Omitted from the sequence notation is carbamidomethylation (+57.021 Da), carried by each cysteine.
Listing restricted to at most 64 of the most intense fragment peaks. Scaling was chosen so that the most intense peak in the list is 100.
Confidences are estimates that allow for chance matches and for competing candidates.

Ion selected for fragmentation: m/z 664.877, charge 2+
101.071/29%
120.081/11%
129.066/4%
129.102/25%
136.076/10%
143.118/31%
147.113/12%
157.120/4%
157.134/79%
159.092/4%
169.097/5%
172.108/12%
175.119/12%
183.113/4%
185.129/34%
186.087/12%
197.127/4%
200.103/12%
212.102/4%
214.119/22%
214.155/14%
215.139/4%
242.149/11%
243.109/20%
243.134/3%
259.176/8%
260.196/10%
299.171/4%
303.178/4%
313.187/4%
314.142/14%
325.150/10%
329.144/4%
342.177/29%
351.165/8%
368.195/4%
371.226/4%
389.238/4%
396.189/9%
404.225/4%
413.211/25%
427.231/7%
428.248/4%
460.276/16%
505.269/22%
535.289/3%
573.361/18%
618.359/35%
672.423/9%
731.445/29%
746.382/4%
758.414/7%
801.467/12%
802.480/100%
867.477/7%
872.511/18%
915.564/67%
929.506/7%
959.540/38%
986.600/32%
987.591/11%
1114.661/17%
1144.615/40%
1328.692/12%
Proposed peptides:
* ALGQSAEVLAELK	0.99
Modifications: none
Species: Verticillium dahliae
Observed mass: 1327.739 Da
Specificity: one end was not made by the enzyme
What each peak is:
ion	m/z
Q immonium	101.071
y1-H2O+	129.102
y1+	147.113
a2+	157.134
b2+	185.129
a3+	214.155
b3+	242.149
y2+	260.196
internal-LGQ	299.171
y3-H2O+	371.226
y3+	389.238
y8-NH3++	428.248
y4+	460.276
y10-H2O++	535.289
y5+	573.361
y6+	672.423
y7+	801.467
y8+	872.511
y9+	959.540
y11+	1144.615

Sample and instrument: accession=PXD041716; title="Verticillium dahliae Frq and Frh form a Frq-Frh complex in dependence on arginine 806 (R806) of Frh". Organism(s): Verticillium dahliae JR2. Experimental condition: strain: JR2; material: mycelium; medium: simulated xylem medium; time: 2 days; extract: GFP pull-down eluate. Proteins were cut into peptides with trypsin. The spectra were recorded on Q Exactive HF. Charge deconvolution was applied to those fragments whose charge was readable.